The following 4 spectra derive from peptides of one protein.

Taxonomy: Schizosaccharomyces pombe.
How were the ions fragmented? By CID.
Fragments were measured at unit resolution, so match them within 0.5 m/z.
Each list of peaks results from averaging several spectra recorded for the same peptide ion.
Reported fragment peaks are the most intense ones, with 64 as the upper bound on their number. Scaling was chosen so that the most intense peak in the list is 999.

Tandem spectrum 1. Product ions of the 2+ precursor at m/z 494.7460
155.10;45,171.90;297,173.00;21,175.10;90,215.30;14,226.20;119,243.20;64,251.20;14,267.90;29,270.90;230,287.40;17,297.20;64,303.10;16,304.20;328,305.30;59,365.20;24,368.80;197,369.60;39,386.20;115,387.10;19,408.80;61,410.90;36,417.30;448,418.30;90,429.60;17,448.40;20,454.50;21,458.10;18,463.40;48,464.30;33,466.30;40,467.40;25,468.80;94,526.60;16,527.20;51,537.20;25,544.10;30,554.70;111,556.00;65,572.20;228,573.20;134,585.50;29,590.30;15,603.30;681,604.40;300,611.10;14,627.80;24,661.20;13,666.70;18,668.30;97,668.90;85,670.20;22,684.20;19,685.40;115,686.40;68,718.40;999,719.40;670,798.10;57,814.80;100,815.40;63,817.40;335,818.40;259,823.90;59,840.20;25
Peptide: GNVDWIER
ID confidence: 99%
Marked peaks:
155.10;45 b2-NH3,171.90;297 ?,173.00;21 ?,175.10;90 y1,215.30;14 ?,226.20;119 ?,243.20;64 a3,251.20;14 ?,267.90;29 ?,270.90;230 ?,287.40;17 ?,297.20;64 ?,303.10;16 ?,304.20;328 y2,305.30;59 ?,365.20;24 ?,368.80;197 ?,369.60;39 ?,386.20;115 b4,387.10;19 b4 iso1,408.80;61 ?,410.90;36 ?,417.30;448 y3,418.30;90 y3 iso1,429.60;17 ?,448.40;20 ?,454.50;21 ?,458.10;18 ?,463.40;48 ?,464.30;33 ?,466.30;40 y7 2+,467.40;25 ?,468.80;94 ?,526.60;16 ?,527.20;51 ?,537.20;25 ?,544.10;30 ?,554.70;111 ?,556.00;65 ?,572.20;228 b5,573.20;134 ?,585.50;29 ?,590.30;15 ?,603.30;681 y4,604.40;300 y4 iso1,611.10;14 ?,627.80;24 ?,661.20;13 ?,666.70;18 ?,668.30;97 b6-NH3,668.90;85 ?,670.20;22 ?,684.20;19 ?,685.40;115 b6,686.40;68 ?,718.40;999 y5,719.40;670 ?,798.10;57 ?,814.80;100 ?,815.40;63 ?,817.40;335 y6,818.40;259 ?,823.90;59 ?,840.20;25 ?

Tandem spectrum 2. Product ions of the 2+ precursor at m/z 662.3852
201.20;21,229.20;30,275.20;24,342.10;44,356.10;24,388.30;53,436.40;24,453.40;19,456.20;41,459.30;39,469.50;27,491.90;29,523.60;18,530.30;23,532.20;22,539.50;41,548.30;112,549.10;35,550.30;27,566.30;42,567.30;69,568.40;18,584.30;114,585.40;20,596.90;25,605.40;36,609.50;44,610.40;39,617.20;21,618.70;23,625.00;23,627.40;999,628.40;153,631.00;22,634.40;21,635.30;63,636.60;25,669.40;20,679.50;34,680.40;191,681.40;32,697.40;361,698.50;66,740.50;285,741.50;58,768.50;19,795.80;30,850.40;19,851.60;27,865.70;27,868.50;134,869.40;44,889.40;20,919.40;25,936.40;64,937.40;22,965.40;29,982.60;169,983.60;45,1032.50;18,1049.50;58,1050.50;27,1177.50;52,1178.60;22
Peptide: DLLNQIPAALQK
ID confidence: 99%
Marked peaks:
201.20;21 a2,229.20;30 b2,275.20;24 y2,342.10;44 b3,356.10;24 ?,388.30;53 y3,436.40;24 ?,453.40;19 ?,456.20;41 b4,459.30;39 y4,469.50;27 ?,491.90;29 y9 2+,523.60;18 ?,530.30;23 y5,532.20;22 ?,539.50;41 ?,548.30;112 y10 2+,549.10;35 ?,550.30;27 ?,566.30;42 b5-H2O,567.30;69 b5-NH3,568.40;18 b5-NH3 iso1,584.30;114 b5,585.40;20 b5 iso1,596.90;25 ?,605.40;36 ?,609.50;44 ?,610.40;39 ?,617.20;21 ?,618.70;23 ?,625.00;23 ?,627.40;999 y6,628.40;153 y6 iso1,631.00;22 ?,634.40;21 ?,635.30;63 ?,636.60;25 ?,669.40;20 a6,679.50;34 ?,680.40;191 b6-NH3,681.40;32 b6-NH3 iso1,697.40;361 b6,698.50;66 b6 iso1,740.50;285 y7,741.50;58 y7 iso1,768.50;19 ?,795.80;30 ?,850.40;19 ?,851.60;27 ?,865.70;27 ?,868.50;134 y8,869.40;44 y8 iso1,889.40;20 ?,919.40;25 b9-NH3,936.40;64 ?,937.40;22 ?,965.40;29 ?,982.60;169 y9,983.60;45 y9 iso1,1032.50;18 b10-NH3,1049.50;58 b10,1050.50;27 b10 iso1,1177.50;52 ?,1178.60;22 ?

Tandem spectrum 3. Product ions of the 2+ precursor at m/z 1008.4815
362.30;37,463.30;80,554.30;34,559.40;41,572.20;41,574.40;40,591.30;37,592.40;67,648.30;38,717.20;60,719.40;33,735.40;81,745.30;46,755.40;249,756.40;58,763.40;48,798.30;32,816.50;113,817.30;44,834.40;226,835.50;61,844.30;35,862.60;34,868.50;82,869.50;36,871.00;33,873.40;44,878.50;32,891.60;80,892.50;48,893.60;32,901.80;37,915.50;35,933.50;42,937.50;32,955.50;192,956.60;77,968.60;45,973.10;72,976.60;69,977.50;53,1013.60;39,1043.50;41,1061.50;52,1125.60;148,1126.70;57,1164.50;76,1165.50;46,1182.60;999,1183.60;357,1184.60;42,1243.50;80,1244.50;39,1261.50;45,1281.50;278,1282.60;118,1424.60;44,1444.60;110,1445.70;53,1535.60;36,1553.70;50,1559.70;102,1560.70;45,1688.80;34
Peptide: AAADGADYVGIGSIYETNTK
ID confidence: 98%
Marked peaks:
362.30;37 y3,463.30;80 y4,554.30;34 b7-H2O,559.40;41 ?,572.20;41 b7,574.40;40 y5-H2O,591.30;37 ?,592.40;67 y5,648.30;38 ?,717.20;60 ?,719.40;33 ?,735.40;81 b8,745.30;46 ?,755.40;249 y6,756.40;58 y6 iso1,763.40;48 ?,798.30;32 ?,816.50;113 ?,817.30;44 ?,834.40;226 b9,835.50;61 b9 iso1,844.30;35 ?,862.60;34 ?,868.50;82 y7,869.50;36 y7 iso1,871.00;33 ?,873.40;44 b10-H2O,878.50;32 ?,891.60;80 ?,892.50;48 ?,893.60;32 ?,901.80;37 ?,915.50;35 ?,933.50;42 ?,937.50;32 ?,955.50;192 y8,956.60;77 y8 iso1,968.60;45 ?,973.10;72 y19 2+,976.60;69 a11,977.50;53 ?,1013.60;39 ?,1043.50;41 b12-H2O,1061.50;52 b12,1125.60;148 y10,1126.70;57 y10 iso1,1164.50;76 ?,1165.50;46 ?,1182.60;999 y11,1183.60;357 y11 iso1,1184.60;42 ?,1243.50;80 ?,1244.50;39 ?,1261.50;45 b14,1281.50;278 ?,1282.60;118 ?,1424.60;44 b15,1444.60;110 y13,1445.70;53 y13 iso1,1535.60;36 ?,1553.70;50 b16,1559.70;102 y14,1560.70;45 y14 iso1,1688.80;34 ?

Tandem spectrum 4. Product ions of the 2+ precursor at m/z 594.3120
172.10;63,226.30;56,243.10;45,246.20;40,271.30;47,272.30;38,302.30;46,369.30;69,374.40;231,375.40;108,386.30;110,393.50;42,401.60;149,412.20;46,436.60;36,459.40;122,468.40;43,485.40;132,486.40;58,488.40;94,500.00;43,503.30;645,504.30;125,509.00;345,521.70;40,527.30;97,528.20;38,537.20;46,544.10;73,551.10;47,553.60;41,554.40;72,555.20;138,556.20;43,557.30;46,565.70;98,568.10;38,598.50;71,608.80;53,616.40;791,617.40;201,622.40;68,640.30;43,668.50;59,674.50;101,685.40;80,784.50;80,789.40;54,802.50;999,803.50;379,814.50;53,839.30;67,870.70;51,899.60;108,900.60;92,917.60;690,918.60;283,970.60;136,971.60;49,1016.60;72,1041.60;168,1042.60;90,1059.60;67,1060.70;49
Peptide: GNVDWIERAK
ID confidence: 99%
Marked peaks:
172.10;63 b2,226.30;56 ?,243.10;45 ?,246.20;40 ?,271.30;47 b3,272.30;38 ?,302.30;46 ?,369.30;69 b4-NH3,374.40;231 y3,375.40;108 ?,386.30;110 b4,393.50;42 ?,401.60;149 ?,412.20;46 ?,436.60;36 ?,459.40;122 y7 2+,468.40;43 ?,485.40;132 y4-H2O,486.40;58 ?,488.40;94 ?,500.00;43 ?,503.30;645 y4,504.30;125 y4 iso1,509.00;345 y8 2+,521.70;40 ?,527.30;97 ?,528.20;38 ?,537.20;46 ?,544.10;73 ?,551.10;47 ?,553.60;41 ?,554.40;72 b5-H2O,555.20;138 ?,556.20;43 ?,557.30;46 ?,565.70;98 ?,568.10;38 ?,598.50;71 y5-H2O,608.80;53 ?,616.40;791 y5,617.40;201 y5 iso1,622.40;68 ?,640.30;43 ?,668.50;59 ?,674.50;101 ?,685.40;80 b6,784.50;80 y6-H2O,789.40;54 ?,802.50;999 y6,803.50;379 y6 iso1,814.50;53 b7,839.30;67 ?,870.70;51 ?,899.60;108 y7-H2O,900.60;92 ?,917.60;690 y7,918.60;283 y7 iso1,970.60;136 b8,971.60;49 b8 iso1,1016.60;72 y8,1041.60;168 b9,1042.60;90 b9 iso1,1059.60;67 ?,1060.70;49 ?

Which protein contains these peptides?
Probable thiamine biosynthetic bifunctional enzyme (thi4, P40386).

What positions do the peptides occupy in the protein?
AAADGADYVGIGSIYETNTK (121-140), DLLNQIPAALQK (237-248), GNVDWIER (504-511), GNVDWIERAK (504-513).

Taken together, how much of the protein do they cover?
The peptides cover 42 of the 518 residues, i.e. 8%.